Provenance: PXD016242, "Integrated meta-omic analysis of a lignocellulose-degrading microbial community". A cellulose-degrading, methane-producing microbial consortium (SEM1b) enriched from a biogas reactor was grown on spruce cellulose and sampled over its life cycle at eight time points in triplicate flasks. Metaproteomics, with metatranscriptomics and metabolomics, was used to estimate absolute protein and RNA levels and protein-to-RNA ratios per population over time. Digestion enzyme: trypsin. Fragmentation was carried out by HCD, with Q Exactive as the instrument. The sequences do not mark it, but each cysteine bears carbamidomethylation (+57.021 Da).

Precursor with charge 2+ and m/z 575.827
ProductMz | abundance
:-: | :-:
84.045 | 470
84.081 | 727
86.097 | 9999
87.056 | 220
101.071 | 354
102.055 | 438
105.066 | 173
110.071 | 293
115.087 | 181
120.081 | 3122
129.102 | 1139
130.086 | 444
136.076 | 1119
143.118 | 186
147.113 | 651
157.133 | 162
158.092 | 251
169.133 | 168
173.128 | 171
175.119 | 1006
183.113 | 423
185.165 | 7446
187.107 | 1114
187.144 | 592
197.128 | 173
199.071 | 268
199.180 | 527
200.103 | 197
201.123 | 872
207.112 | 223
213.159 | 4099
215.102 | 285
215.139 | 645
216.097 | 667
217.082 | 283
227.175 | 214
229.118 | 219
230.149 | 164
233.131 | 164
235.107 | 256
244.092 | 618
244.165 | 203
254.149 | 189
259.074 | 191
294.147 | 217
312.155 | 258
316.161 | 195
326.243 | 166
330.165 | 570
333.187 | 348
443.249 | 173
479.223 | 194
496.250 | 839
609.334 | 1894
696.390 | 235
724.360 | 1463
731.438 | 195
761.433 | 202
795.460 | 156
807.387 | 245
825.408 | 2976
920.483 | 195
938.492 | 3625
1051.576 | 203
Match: VIITDIYSAR
How sure: 99%
Not ruled out: none found
Chemical formula: C52H87N13O16
Share of listed intensity explained: 73%
Bond coverage: 8 of 9
Protein: UDP-N-acetylmuramate--L-alanine ligase (murC, A3DIP6)
Taxon: Acetivibrio thermocellus
Precursor neutral mass: 1149.639 Da
Stretches of unproven order: S8-A9
Marked peaks: [(86.097, "Imm-L/I"), (136.076, "Imm-Y"), (158.092, "y1-NH3"), (175.119, "y1"), (185.165, "a2"), (187.144, "IT-CO internal"), (197.128, "IT-H2O internal"), (199.071, "TD-H2O internal"), (199.180, "II-CO internal"), (201.123, "DI-CO internal"), (213.159, "b2"), (215.139, "IT internal"), (217.082, "TD internal"), (227.175, "II internal"), (229.118, "DI internal"), (312.155, "ITD-H2O internal"), (316.161, "y3-NH3"), (326.243, "b3"), (330.165, "ITD internal"), (333.187, "y3"), (443.249, "IITD internal"), (479.223, "y4-NH3"), (496.250, "y4"), (609.334, "y5"), (724.360, "y6"), (825.408, "y7"), (920.483, "y8-H2O"), (938.492, "y8"), (1051.576, "y9")]